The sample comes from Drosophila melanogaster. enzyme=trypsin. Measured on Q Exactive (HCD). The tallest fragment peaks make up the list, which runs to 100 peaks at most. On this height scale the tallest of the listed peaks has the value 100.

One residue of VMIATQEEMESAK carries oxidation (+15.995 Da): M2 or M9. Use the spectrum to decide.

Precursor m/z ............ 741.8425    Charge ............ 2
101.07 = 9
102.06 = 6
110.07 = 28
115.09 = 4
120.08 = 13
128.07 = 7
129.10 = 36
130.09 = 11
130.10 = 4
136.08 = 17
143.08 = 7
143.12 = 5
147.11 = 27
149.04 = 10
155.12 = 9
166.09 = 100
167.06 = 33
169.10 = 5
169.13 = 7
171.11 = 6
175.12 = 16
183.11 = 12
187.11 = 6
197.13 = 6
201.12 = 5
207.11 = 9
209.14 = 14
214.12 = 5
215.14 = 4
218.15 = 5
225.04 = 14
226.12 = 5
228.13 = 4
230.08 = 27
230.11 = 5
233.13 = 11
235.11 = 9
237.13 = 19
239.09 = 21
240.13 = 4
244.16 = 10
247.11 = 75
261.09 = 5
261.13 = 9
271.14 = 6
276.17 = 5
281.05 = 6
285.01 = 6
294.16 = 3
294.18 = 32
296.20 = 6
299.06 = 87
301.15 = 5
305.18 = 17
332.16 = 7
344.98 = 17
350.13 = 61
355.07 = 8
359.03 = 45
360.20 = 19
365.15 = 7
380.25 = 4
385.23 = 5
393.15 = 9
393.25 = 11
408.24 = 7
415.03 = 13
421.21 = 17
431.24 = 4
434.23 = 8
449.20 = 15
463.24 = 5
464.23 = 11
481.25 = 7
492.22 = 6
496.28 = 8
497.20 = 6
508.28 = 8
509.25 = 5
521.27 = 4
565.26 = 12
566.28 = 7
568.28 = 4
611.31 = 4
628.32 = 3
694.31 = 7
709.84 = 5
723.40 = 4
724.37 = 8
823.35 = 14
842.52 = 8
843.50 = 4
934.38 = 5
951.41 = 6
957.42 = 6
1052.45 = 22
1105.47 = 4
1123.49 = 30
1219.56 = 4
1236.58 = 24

Placement on M2 fits b2 at 247.11, y10 at 1123.49 and y11 at 1236.58; placement on M9 does not. The location is M2: VM(+15.99)IATQEEMESAK.

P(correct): 0.99
Fragment assignments:
147.11 → y1
218.15 → y2
305.18 → y3
434.23 → y4
565.26 → y5
694.31 → y6
823.35 → y7
951.41 → y8
1052.45 → y9
1123.49 → y10
1236.58 → y11
247.11 → b2
360.20 → b3
431.24 → b4
129.10 → y1-H2O
130.09 → y1-NH3
201.12 → y2-NH3
934.38 → y8-NH3
1105.47 → y10-H2O
1219.56 → y11-NH3
183.11 → b2-CH4SO
296.20 → b3-CH4SO
709.84 → precursor-CH4SO^2
301.15 → int(ATQ)
332.16 → int(M(+15.99)IA)
101.07 → Q immonium
102.06 → E immonium